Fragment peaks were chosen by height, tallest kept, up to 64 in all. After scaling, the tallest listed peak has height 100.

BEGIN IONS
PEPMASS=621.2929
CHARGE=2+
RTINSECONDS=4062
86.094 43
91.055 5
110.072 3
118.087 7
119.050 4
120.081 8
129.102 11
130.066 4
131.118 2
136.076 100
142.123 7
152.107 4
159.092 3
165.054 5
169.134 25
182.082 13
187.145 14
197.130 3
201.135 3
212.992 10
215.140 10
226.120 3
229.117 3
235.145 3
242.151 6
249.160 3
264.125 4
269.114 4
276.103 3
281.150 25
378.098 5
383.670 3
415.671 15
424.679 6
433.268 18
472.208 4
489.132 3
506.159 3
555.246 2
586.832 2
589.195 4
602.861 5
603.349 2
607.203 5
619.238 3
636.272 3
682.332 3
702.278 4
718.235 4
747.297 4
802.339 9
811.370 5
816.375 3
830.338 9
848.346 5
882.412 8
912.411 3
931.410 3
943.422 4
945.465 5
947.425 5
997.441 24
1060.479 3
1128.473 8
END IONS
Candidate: IQDDM[Oxidation]QTLYV (prob. 99%)
Modified residues: oxidation on M5 | Chemical formula: C53H84N12O20S | Precursor error: +5.4 ppm | Explained intensity: 48% | Protein match: Structural maintenance of chromosomes flexible hinge domain-containing protein 1 (SMCHD1, A6NHR9) | Order not fixed by the main ion series: none
Annotated peaks: y1 118.087, y2 281.150, y9 1128.473, b2 242.151, b4 472.208, b5 619.238, b6 747.297, b7 848.346, b7-H2O 830.338, b8-H2O 943.422, internal TL-CO 187.145, internal TL-H2O 197.130, internal TL 215.140, internal M[Oxidation]Q 276.103, internal DDM[Oxidation] 378.098, internal QDDM[Oxidation] 506.159, immonium L/I 86.094, immonium Y 136.076

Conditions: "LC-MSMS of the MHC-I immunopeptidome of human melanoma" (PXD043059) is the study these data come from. The sample comes from Homo sapiens. The sample: extract: MHC class I immunoprecipitated peptides. Keep in mind that nobody digested this sample with a protease before measuring it. MS/MS acquired on orbitrap.